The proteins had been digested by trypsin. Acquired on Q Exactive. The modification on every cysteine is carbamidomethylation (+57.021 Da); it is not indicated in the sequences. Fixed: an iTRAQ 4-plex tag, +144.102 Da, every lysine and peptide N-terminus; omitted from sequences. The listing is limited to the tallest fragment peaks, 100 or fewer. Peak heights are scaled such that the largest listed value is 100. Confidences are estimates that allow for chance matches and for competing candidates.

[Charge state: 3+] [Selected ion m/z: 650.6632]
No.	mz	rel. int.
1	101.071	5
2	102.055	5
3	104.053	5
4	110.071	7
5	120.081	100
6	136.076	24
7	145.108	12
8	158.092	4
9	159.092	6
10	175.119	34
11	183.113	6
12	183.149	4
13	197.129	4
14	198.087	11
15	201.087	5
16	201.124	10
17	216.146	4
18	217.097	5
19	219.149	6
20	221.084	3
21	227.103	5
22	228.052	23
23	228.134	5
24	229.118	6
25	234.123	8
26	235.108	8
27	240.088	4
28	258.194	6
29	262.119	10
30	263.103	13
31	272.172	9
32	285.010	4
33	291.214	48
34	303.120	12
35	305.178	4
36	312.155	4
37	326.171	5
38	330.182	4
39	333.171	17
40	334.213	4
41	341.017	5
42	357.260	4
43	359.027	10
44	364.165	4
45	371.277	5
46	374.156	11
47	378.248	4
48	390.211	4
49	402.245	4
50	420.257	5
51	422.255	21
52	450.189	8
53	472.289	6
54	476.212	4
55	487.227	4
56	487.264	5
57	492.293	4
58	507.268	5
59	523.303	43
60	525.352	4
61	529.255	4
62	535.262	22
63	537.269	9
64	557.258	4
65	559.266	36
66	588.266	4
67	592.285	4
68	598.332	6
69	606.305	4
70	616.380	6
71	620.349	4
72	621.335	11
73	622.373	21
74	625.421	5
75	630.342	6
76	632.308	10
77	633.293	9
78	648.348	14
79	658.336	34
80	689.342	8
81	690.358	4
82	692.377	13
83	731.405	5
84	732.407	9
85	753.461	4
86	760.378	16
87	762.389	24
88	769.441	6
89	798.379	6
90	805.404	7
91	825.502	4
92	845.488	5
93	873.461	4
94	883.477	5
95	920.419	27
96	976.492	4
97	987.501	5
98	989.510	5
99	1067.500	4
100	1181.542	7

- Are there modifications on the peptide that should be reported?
  Modifications to report: none.

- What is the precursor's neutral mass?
  The expression (m/z − 1.00728) × 3 evaluates to 1948.968 Da.

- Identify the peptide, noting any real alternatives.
  GMPEVFDFNFVTMK (confidence 99%)

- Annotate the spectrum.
  291.214  y(1) +K
422.255  y(2) +M
523.303  y(3) +T
622.373  y(4) +V
769.441  y(5) +F
883.477  y(6) +N
333.171  b(2) +GM
559.266  b(4) +PE
658.336  b(5) +V
805.404  b(6) +F
1067.500  b(8) +DF
1181.542  b(9) +N
507.268  y(7)-NH3^2+
305.178  a(2)
630.342  a(5)
326.171  internal PEV
588.266  internal PEVFD
102.055  imm. E
104.053  imm. M
120.081  imm. F
145.108  tag ion

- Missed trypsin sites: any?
  No site was missed.

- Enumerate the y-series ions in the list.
  y1, y2, y3, y4, y5 and y6.

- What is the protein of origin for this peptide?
  Phospholipase B-like 1 (Plbd1, Q8VCI0), residues 533 to 546.